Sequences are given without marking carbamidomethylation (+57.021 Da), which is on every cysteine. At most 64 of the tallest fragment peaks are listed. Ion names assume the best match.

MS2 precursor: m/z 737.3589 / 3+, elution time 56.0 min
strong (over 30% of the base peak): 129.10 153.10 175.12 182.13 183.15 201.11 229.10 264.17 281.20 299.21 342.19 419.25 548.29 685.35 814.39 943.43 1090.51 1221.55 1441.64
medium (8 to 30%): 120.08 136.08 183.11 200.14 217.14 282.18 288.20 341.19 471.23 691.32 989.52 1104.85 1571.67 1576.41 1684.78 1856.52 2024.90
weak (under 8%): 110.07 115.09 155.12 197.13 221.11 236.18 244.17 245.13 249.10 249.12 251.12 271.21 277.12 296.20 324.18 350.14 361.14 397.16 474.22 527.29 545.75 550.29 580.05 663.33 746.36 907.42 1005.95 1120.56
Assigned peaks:
y(1): 175.12
y(2): 288.20
y(3): 419.25
y(4): 548.29
y(5): 685.35
y(6): 814.39
y(7): 943.43
y(8): 1090.51
y(8)²⁺: 545.75
y(9): 1221.55
y(11): 1441.64
y(16)²⁺: 1005.95
b(2): 200.14
b(3): 299.21
b(9): 989.52
b(10): 1120.56
b(2)-H2O: 182.13
b(2)-NH3: 183.11
b(3)-H2O: 281.20
b(3)-NH3: 282.18
a(3): 271.21
int(VP): 197.13
int(PM-CO): 201.11
int(MI-CO): 217.14
int(PM): 229.10
int(MI): 245.13
int(FE-CO): 249.12
int(FE): 277.12
int(PMI): 342.19
int(EGY): 350.14
int(PMIE): 471.23
int(PMIEGY): 691.32
imm(H): 110.07
imm(F): 120.08
imm(Y): 136.08
Call: KAVPMIEGYMFEEHEMIR, very high, 99%
Theoretical neutral mass: 2209.0370 Da | Precursor error: +8.1 ppm | Explained intensity: 73% | Organism: Homo sapiens | Observed mass: 2209.055 Da | Stretches of unproven order: K1-A2, P4-E7, G8-Y9

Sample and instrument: The sample was prepared from Homo sapiens. Fragmentation mode: HCD.